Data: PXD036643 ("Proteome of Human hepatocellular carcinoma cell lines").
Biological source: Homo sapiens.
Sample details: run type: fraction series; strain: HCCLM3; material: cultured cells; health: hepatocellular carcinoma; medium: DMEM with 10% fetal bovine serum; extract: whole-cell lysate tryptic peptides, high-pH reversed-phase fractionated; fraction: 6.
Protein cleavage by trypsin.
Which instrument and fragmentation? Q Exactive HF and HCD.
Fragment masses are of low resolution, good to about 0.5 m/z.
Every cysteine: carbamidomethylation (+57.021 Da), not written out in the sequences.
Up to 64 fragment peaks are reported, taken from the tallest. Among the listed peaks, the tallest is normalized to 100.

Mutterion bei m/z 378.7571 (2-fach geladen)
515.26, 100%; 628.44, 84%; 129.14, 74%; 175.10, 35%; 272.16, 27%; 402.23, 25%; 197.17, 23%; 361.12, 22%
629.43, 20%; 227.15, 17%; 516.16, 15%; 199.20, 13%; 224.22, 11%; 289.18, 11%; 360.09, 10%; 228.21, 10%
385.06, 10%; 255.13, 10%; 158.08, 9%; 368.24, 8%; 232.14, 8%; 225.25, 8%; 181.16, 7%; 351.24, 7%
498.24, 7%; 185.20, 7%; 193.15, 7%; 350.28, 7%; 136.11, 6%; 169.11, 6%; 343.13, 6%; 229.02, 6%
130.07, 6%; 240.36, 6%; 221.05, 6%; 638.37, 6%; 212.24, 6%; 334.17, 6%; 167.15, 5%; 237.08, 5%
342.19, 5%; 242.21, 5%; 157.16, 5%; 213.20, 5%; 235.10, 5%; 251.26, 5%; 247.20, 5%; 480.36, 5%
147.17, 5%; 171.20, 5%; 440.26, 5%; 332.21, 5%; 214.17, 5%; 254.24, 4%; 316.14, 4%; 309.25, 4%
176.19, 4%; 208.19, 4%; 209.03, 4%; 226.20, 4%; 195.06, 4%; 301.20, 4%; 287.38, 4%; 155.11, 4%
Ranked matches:
1) KLLIGGR, 70%
2) KILGAVR, 30%
More than one peptide fits the precursor and some of the fragments.
Peaks accounted for, assuming the first: 175.10 is y1 | 232.14 is y2 | 289.18 is y3 | 402.23 is y4 | 515.26 is y5 | 628.44 is y6 | 242.21 is b2 | 158.08 is y1-NH3 | 272.16 is y3-NH3 | 224.22 is b2-H2O | 516.16 is y5 13C | 629.43 is y6 13C